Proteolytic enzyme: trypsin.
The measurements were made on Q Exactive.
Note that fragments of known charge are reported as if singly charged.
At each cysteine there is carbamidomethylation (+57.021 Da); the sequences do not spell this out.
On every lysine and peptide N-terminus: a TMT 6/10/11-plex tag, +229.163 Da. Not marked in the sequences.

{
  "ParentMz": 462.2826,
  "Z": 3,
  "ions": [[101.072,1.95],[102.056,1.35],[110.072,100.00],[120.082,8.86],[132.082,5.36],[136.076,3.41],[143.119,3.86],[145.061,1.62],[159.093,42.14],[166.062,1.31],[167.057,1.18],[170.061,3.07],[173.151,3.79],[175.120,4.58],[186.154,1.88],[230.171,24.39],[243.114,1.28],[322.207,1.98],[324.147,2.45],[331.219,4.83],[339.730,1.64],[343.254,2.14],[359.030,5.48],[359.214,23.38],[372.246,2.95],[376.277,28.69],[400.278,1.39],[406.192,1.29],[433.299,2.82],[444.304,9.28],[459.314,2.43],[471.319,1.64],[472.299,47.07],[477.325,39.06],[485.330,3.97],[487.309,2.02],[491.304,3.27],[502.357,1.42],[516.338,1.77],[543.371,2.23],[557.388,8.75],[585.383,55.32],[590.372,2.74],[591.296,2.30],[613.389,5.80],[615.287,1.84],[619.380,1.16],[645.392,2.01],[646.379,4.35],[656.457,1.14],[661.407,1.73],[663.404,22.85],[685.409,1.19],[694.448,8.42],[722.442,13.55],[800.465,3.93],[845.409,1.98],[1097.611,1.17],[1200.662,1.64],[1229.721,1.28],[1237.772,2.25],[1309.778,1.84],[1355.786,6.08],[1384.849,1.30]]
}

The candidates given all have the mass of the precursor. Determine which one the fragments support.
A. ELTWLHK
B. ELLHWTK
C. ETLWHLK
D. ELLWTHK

Result: B, ELLHWTK.

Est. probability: 99%
Matched peaks: immonium E (102.056), immonium H (110.072), immonium W (159.093), cleaved tag (230.171), int HW (324.147), a1 (331.219), b1 (359.214), y1 (376.277), a2 (444.304), y2-H2O (459.314), b2 (472.299), y2 (477.325), a3 (557.388), b3 (585.383), y3-H2O (645.392), y3-NH3 (646.379), y3 (663.404), a4 (694.448), b4 (722.442), y4 (800.465), prec (1384.849)